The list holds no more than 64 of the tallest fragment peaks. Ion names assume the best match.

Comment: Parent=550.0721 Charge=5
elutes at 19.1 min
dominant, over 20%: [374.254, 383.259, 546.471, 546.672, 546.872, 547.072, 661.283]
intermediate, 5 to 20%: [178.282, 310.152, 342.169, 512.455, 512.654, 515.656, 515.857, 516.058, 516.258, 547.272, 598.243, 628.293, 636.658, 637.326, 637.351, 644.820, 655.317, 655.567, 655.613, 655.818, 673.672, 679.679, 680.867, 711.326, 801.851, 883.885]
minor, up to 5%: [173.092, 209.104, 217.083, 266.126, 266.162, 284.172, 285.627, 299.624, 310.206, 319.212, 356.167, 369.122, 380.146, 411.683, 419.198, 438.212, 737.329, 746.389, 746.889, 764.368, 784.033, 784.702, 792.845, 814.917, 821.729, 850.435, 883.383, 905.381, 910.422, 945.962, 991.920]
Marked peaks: 284.17 -> y2 +HK, 383.26 -> y6++, 637.35 -> y10++, 680.87 -> y11++ +S, 746.39 -> y12++ +M, 814.92 -> y13++ +H, 850.44 -> y14++ +A, 636.66 -> y16+++ +AH, 515.66 -> y21^5, 173.09 -> b2 +TA, 310.15 -> b3 +H, 438.21 -> b4 +Q, 598.24 -> b5 +C(+57.02), 299.62 -> b5++, 711.33 -> b6 +I, 356.17 -> b6++, 910.42 -> b8 +QA, 628.29 -> b11++ +HAH, 419.20 -> b11+++, 737.33 -> b13++ +MS, 801.85 -> b14++ +E, 883.38 -> b15++ +Y, 661.28 -> b17+++ +TD, 784.03 -> b20+++ +VRL, 821.73 -> b21+++ +I, 266.16 -> y2-H2O, 945.96 -> y16-NH3++, 411.68 -> b7-NH3++, 792.85 -> b14-H2O++, 546.47 -> p-H2O^5, 546.67 -> p-NH3^5, 209.10 -> internal-AH, 217.08 -> internal-SE, 266.13 -> internal-HQ, 380.15 -> internal-SEY, 515.86 -> y21^5 13C, 516.06 -> y21^5 13C2, 516.26 -> y21^5 13C3, 546.87 -> p-NH3^5 13C, 547.07 -> p-NH3^5 13C2, 547.27 -> p-NH3^5 13C3, 746.89 -> y12++ 13C, 883.89 -> b15++ 13C
Call: TAHQC(+57.02)IQAHAHMSEYTDVRLIHK
Confidence: 99%
Elemental formula: C117H184N38O35S2
Theoretical neutral mass: 2745.3228 Da
Matched intensity: 69%
Bond coverage: 17 of 22
Neutral mass: 2745.324 Da

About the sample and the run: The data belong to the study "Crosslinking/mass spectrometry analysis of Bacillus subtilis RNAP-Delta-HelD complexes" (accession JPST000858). Crosslinking mass spectrometry was used to probe how binding of the delta subunit and HelD reshapes Bacillus subtilis RNA polymerase. RNAP purified from a helD/rpoE deletion strain was assembled alone, with delta, with HelD, or with both. Each complex was crosslinked with sulfo-SDA and analysed unfractionated and as size-exclusion fractions enriched for crosslinked peptides. The sample was digested using trypsin. Instrument = Orbitrap Fusion Lumos.